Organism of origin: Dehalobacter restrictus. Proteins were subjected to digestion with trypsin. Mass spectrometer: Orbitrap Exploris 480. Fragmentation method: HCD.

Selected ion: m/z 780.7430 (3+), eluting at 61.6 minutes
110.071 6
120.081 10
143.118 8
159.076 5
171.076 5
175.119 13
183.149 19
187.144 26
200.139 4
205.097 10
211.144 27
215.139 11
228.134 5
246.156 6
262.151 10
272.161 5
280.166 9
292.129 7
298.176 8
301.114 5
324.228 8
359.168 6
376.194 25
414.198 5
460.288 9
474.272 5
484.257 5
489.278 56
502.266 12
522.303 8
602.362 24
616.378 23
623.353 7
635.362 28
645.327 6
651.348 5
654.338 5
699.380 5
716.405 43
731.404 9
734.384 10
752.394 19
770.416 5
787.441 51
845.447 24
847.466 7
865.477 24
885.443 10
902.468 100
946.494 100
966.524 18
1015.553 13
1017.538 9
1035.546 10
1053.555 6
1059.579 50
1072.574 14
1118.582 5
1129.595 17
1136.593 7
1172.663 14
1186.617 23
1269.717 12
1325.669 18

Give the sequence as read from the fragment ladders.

The 3+ precursor ion, m/z 780.7430, has neutral mass 2339.207 Da.

y ladder (C-terminus first), start = water + proton (19.018):
y1 175.119: +156.101 = R
y2 262.151: +87.032 = S
y3 376.194: +114.043 = N
y4 489.278: +113.084 = L/I
y5 602.362: +113.084 = L/I
y6 716.405: +114.043 = N
y7 787.441: +71.036 = A
y8 902.468: +115.027 = D
y9 1015.553: +113.085 = L/I
y10 1072.574: +57.021 = G
y11 1129.595: +57.021 = G
y12 1186.617: +57.022 = G
Whole peptide (MH+) minus the last y ion: 1153.60 = a gap of unknown composition

b-ion ladder, read starting at the N-terminus, from a single proton (1.007):
b2 215.139: +214.132 = tentatively L/I + T, order unknown
b3 272.161: +57.022 = G
b5 522.303: +250.142 = tentatively H + L/I, order unknown
b6 623.353: +101.050 = T
b7 752.394: +129.041 = E
b8 865.477: +113.083 = L/I
b9 966.524: +101.047 = T
b10 1053.555: +87.031 = S
b(n) 1325.669: +272.114 = a gap of unknown composition

Given the precursor mass, the b ion at 1053.555 and the y ion at 1186.617 break bonds that are 101.05 apart: T

Together the steps give (214.132 Da)G(250.142 Da)TELTSTGGGLDANLLNSR, with each open stretch written as its mass. I and L are not distinguished.

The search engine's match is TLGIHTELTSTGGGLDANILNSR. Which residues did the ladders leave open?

Gap 214.132 -> TL (214.132)
Gap 250.142 -> IH (250.143)
Its calculated mass is 2339.208 Da, and the precursor gives 2339.207.

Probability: 0.99
Assignments:
175.119 y1
262.151 y2
376.194 y3
489.278 y4
602.362 y5
716.405 y6
787.441 y7
902.468 y8
1015.553 y9
1072.574 y10
1129.595 y11
1186.617 y12
215.139 b2
272.161 b3
522.303 b5
623.353 b6
752.394 b7
865.477 b8
966.524 b9
1053.555 b10
1325.669 b14
359.168 y3-NH3
699.380 y6-NH3
770.416 y7-NH3
885.443 y8-NH3
734.384 b7-H2O
847.466 b8-H2O
1035.546 b10-H2O
1136.593 b11-H2O
654.338 b14-H2O++
187.144 a2
159.076 TG internal
200.139 NI-CO internal
228.134 NI internal
301.114 DAN internal
414.198 LDAN internal
110.071 imm H
Probable second peptide in the scan: FGSPLITNDGVTIAR (2+, m/z 780.92): b2 205.097, y2 246.156, b3 292.129, y4 460.288, b5 502.266, y6 616.378, y7 731.404, y8 845.447, y9 946.494, y10 1059.579, y11 1172.663, y12 1269.717